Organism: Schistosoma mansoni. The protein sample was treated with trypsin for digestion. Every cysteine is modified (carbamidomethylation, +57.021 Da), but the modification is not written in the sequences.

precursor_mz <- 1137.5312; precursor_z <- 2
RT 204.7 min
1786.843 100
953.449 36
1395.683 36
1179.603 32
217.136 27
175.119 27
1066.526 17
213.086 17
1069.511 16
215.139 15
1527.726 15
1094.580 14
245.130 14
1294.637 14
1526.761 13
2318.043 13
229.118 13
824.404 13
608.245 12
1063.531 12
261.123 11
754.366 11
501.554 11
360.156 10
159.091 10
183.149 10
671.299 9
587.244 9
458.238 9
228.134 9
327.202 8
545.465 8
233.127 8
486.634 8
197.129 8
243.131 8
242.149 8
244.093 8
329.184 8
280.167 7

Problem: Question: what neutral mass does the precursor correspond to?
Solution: That works out to 2273.048 Da: (m/z − 1.00728) × 2.

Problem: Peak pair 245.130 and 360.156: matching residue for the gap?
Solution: Measured gap 115.026 versus residue mass 115.027: a match to aspartate (D).

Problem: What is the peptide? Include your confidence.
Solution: MLDQPYMTDLIEAAAMAYAR
Confidence: firm
Alternatives: n/a

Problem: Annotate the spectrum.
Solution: y16+ 1786.843 | y9+ 953.449 | y13+ 1395.683 | y11+ 1179.603 | a2+ 217.136 | y1+ 175.119 | y10+ 1066.526 | internal IE-CO 215.139 | b2+ 245.130 | y12+ 1294.637 | internal LD 229.118 | y8+ 824.404 | internal PY 261.123 | b3+ 360.156 | internal PY-CO 233.127 | internal IE 243.131 | internal DQ 244.093

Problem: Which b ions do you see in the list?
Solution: b2 and b3.

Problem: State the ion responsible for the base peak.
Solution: You are looking at y16+ at m/z 1786.843, which corresponds to the last 16 residues (PYMTDLIEAAAMAYAR), charge 1+.

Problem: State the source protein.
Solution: Neuroendocrine convertase 2 (A0A3Q0KI37), residues 262 to 281 (other genes whose proteins hold it: 2).

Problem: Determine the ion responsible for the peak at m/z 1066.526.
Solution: At m/z 1066.526 the ion is y10+, which denotes the last 10 residues (IEAAAMAYAR), charge 1+.